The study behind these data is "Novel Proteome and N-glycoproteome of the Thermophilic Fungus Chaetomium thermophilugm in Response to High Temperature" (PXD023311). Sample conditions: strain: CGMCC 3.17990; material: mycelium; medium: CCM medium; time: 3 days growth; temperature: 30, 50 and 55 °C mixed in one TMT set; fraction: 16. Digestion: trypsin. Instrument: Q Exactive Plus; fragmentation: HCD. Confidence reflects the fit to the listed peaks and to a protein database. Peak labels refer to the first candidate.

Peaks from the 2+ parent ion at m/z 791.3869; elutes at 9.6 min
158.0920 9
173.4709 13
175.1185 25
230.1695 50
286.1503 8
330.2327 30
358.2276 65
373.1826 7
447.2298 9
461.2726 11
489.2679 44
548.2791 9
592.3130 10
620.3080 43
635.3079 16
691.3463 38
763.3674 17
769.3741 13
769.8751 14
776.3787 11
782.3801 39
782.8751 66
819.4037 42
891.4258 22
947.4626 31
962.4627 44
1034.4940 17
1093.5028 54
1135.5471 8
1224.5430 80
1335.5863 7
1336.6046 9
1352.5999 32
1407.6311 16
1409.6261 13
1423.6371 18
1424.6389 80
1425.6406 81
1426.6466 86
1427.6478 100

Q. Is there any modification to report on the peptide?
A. Yes, specifically a TMT 6/10/11-plex tag on the N-terminus.

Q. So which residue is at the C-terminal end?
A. R = arginine.

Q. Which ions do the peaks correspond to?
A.
175.1185 → y1 +R
447.2298 → y5
548.2791 → y6 +T
635.3079 → y7 +S
763.3674 → y8 +Q
891.4258 → y9 +Q
962.4627 → y10 +A
1093.5028 → y11 +M
1224.5430 → y12 +M
358.2276 → b1 +[TMT6plex]-Q
489.2679 → b2 +M
620.3080 → b3 +M
691.3463 → b4 +A
819.4037 → b5 +Q
947.4626 → b6 +Q
1034.4940 → b7 +S
1135.5471 → b8 +T
1336.6046 → b11 +GSG
158.0920 → y1-NH3
286.1503 → y3-NH3
373.1826 → y4-NH3
330.2327 → a1
461.2726 → a2
592.3130 → a3
782.3801 → precursor-H2O 2+
782.8751 → precursor-NH3 2+
230.1695 → intact tag

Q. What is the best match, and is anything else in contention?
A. [TMT6plex]-QMMAQQSTGSGAR
Reliability: 99%